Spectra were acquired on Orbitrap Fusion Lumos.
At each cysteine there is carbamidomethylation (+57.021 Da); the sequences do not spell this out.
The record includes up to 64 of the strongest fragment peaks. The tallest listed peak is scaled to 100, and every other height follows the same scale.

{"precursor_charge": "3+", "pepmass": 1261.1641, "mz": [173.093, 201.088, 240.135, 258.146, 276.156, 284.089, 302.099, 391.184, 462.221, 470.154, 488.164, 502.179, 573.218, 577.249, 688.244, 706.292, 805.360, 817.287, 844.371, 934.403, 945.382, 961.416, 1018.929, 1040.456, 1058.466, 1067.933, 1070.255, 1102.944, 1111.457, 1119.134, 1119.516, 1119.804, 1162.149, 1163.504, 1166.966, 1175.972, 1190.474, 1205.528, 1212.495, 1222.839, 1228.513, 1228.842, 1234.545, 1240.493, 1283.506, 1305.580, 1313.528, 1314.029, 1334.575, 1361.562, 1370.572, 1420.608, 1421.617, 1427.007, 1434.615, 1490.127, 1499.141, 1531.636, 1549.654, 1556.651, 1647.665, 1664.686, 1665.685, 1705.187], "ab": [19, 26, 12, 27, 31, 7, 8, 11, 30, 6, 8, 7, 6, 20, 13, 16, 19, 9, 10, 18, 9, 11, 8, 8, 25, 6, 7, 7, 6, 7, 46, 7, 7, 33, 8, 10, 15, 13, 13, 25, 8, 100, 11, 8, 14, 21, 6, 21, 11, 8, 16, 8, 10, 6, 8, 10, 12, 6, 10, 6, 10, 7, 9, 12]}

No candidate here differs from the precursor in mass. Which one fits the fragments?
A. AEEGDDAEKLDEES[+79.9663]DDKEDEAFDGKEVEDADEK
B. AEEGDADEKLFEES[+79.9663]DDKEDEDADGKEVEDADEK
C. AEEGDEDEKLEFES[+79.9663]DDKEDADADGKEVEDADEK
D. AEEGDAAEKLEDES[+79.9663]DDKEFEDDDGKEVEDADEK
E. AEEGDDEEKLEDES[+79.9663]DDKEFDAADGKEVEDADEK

Candidate B. The matched b and y ions number 17 for A, 24 for B, 13 for C, 12 for D and 12 for E.

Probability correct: 0.99
Peak labels: y10+ 1119.52 | y2+ 276.16 | y4+ 462.22 | y2-H2O+ 258.15 | b2+ 201.09 | b10+ 1058.47 | y12+ 1305.58 | y5+ 577.25 | y7+ 805.36 | a2+ 173.09 | y8+ 934.40 | y6+ 706.29 | b7+ 688.24 | b11+ 1205.53 | y3+ 391.18 | y11+ 1234.55 | b12+ 1334.58 | y17++ 961.42 | y13+ iso1 1421.62 | b15-H3PO4+ 1647.67 | y14+ 1549.65 | b9+ 945.38 | y15+ iso1 1665.69 | b8+ 817.29 | p-H3PO4+++ 1228.51 | b10-H2O+ 1040.46 | internal EGD 302.10 | y13+ 1420.61 | y18++ 1018.93 | y15+ 1664.69 | internal EGD-H2O 284.09 | b5+ 502.18 | y23-H3PO4++ 1313.53 | y14-H2O+ 1531.64 | b19-H3PO4++ 1067.93 | b6+ 573.22